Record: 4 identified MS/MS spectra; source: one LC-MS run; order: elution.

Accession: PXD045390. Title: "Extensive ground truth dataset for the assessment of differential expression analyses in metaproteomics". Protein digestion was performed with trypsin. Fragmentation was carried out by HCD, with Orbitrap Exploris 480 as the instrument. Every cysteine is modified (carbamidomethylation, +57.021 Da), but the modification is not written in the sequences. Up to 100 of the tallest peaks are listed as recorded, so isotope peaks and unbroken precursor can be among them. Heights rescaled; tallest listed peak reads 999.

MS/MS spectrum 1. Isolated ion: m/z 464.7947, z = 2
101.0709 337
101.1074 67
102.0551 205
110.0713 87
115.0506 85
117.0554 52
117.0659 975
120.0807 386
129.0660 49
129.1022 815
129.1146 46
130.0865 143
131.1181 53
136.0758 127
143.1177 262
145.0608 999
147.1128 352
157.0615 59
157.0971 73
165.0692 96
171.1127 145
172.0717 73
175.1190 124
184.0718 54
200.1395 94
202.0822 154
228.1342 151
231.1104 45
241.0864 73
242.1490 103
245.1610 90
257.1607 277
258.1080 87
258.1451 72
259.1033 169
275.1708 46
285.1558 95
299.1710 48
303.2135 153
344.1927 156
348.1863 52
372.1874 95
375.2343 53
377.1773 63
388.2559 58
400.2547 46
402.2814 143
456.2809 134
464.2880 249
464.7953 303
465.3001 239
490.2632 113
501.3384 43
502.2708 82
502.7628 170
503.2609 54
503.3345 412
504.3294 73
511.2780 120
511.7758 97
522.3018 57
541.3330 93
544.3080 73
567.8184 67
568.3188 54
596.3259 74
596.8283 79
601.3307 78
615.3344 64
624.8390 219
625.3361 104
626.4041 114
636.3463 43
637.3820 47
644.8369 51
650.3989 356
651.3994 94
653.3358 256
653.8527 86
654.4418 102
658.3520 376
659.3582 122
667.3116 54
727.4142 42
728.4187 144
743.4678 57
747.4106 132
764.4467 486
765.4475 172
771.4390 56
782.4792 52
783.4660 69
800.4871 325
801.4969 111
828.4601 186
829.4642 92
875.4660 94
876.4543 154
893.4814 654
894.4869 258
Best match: KGLEILQK 90%
Annotation: 147.1128 = y1 | 275.1708 = y2 | 388.2559 = y3 | 501.3384 = y4 | 743.4678 = y6 | 800.4871 = y7 | 541.3330 = b5 | 782.4792 = b7 | 129.1022 = y1-18 | 130.0865 = y1-17 | 257.1607 = y2-18 | 258.1451 = y2-17 | 783.4660 = y7-17 | 101.1074 = a1 | 456.2809 = precursor-17^2+ | 464.7953 = precursor^2+ | 101.0709 = immonium Q | 102.0551 = immonium E | 465.3001 = precursor^2+ isotope | 801.4969 = y7 isotope
Likely interfering peptide: SGGGLQENFTVRK, charge 3, m/z 464.91; its peaks: 145.0608 = b2 | 202.0822 = b3 | 259.1033 = b4 | 303.2135 = y2 | 372.1874 = b5 | 402.2814 = y3 | 650.3989 = y5 | 893.4814 = y7

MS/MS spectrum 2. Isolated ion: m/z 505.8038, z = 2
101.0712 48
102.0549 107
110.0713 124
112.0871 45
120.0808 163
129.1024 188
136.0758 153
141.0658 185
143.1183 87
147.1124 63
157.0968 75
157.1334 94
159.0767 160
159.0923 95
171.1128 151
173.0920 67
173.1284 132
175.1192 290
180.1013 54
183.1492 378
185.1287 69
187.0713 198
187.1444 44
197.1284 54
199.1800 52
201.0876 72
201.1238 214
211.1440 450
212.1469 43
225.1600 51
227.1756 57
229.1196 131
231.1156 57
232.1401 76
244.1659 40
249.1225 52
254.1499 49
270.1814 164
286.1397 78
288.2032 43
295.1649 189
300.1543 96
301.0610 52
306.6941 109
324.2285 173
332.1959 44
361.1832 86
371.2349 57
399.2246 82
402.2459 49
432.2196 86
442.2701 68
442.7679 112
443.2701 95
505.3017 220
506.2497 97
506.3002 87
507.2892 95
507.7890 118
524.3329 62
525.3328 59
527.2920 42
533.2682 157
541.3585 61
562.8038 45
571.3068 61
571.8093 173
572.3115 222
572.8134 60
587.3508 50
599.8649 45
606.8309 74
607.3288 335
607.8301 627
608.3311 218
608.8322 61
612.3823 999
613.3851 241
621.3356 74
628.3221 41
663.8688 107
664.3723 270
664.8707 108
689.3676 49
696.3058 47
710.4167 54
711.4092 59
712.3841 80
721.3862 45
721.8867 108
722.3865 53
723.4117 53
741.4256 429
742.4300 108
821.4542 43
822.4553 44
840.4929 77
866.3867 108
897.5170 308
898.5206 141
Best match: LGVEPLNIR 99%
Annotation: 175.1192 = y1 | 288.2032 = y2 | 402.2459 = y3 | 612.3823 = y5 | 306.6941 = y5^2+ | 741.4256 = y6 | 840.4929 = y7 | 897.5170 = y8 | 171.1128 = b2 | 270.1814 = b3 | 399.2246 = b4 | 143.1183 = a2 | 286.1397 = GVE internal | 102.0549 = immonium E | 112.0871 = immonium R-17 | 613.3851 = y5 isotope | 742.4300 = y6 isotope | 898.5206 = y8 isotope

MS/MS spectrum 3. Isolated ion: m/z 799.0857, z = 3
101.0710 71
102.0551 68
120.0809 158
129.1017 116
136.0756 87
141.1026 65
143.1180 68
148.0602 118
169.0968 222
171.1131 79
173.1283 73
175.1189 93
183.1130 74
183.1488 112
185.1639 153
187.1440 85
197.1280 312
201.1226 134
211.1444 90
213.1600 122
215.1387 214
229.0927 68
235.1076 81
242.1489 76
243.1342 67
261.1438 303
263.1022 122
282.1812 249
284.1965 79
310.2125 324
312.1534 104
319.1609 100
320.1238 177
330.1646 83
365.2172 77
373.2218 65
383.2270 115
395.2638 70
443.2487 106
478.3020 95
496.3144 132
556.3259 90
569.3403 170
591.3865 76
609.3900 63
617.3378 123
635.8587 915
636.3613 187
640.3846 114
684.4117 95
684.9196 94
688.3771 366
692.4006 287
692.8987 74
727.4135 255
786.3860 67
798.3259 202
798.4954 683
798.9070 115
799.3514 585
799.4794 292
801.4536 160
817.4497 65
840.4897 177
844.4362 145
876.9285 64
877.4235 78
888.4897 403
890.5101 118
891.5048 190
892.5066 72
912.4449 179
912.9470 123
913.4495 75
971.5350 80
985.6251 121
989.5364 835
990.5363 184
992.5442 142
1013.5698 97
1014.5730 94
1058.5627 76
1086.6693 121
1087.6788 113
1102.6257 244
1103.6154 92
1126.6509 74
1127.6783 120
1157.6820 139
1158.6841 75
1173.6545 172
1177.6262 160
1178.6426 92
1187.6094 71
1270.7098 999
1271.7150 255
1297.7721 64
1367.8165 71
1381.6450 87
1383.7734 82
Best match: VTEILVDDGHPVEYGQALVVIE 90%
Annotation: 148.0602 = y1 | 261.1438 = y2 | 201.1226 = b2 | 330.1646 = b3 | 443.2487 = b4 | 556.3259 = b5 | 876.9285 = b16^2+ | 912.4449 = b17^2+ | 243.1342 = y2-18 | 183.1130 = b2-18 | 312.1534 = b3-18 | 173.1283 = a2 | 101.0710 = immonium Q | 102.0551 = immonium E | 136.0756 = immonium Y | 877.4235 = b16^2+ isotope | 912.9470 = b17^2+ isotope | 913.4495 = b17^2+ 2nd isotope
Likely interfering peptide: ITLPAITSIANSLGAR, charge 2, m/z 799.47; its peaks: 175.1189 = y1 | 215.1387 = b2 | 496.3144 = b5 | 617.3378 = y6 | 688.3771 = y7 | 801.4536 = y8 | 888.4897 = y9 | 989.5364 = y10 | 1102.6257 = y11 | 1173.6545 = y12 | 1270.7098 = y13

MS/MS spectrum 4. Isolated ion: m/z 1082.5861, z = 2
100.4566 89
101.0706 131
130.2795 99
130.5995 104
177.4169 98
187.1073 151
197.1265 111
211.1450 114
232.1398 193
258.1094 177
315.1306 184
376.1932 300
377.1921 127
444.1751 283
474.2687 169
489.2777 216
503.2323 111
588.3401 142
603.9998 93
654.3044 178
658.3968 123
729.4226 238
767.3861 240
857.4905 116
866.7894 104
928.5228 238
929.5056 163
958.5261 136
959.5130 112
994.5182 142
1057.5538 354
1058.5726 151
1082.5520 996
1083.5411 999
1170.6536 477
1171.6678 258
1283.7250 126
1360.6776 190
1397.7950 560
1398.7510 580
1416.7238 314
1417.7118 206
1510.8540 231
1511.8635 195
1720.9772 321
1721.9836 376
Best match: ADQEPLINLLEAQAALIEGR 99%
Annotation: 232.1398 = y2 | 474.2687 = y4 | 658.3968 = y6 | 729.4226 = y7 | 857.4905 = y8 | 928.5228 = y9 | 1057.5538 = y10 | 1170.6536 = y11 | 1283.7250 = y12 | 1397.7950 = y13 | 1510.8540 = y14 | 1720.9772 = y16 | 315.1306 = b3 | 444.1751 = b4 | 654.3044 = b6 | 767.3861 = b7 | 994.5182 = b9 | 211.1450 = PL internal | 258.1094 = QE internal | 101.0706 = immonium Q | 1511.8635 = y14 isotope | 1721.9836 = y16 isotope